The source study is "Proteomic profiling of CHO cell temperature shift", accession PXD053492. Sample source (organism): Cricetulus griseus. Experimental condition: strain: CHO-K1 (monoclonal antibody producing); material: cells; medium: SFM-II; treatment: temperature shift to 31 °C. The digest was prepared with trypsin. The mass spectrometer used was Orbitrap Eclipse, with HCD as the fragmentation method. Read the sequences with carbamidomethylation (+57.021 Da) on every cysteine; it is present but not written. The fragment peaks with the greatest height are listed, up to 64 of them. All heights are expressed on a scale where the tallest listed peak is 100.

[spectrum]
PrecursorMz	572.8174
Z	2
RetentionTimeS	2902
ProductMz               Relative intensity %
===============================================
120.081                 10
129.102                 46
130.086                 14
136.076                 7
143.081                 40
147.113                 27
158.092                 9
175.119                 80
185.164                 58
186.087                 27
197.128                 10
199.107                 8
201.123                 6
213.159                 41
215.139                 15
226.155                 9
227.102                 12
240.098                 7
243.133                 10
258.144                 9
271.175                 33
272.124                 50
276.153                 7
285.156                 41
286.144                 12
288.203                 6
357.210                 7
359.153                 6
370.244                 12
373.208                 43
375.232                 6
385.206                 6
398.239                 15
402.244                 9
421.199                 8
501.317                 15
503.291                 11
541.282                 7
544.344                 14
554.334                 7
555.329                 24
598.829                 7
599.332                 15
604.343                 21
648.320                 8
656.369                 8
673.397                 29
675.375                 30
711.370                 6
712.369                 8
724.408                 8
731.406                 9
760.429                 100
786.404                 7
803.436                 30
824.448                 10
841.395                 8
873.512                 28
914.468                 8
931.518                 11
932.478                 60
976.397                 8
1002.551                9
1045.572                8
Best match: AAEISTAVVQR (confidence 0.98)
Modified residues: none | Molecular formula: C48H85N15O17 | Theoretical neutral mass: 1143.6248 Da | Error: -4.0 ppm | Bonds covered: 7 of 10 | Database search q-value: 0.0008 | Order not shown by the fragments: T6-A7, V9-Q10
Annotation: b2 143.081, y1-NH3 158.092, y1 175.119, b3 272.124, a4 357.210, internal-ISTA 373.208, b4 385.206, internal-AVVQ 398.239, y3 402.244, y4 501.317, y5-NH3 555.329, y6-NH3 656.369, y6 673.397, y7 760.429, b9-H2O 824.448, y8 873.512, y9 1002.551
Likely also present: VLEQATQSLR (2+, m/z 572.82): b2 213.159, y2 288.203, y3 375.232, y4 503.291, y5 604.343, y6 675.375, y7 803.436, y8 932.478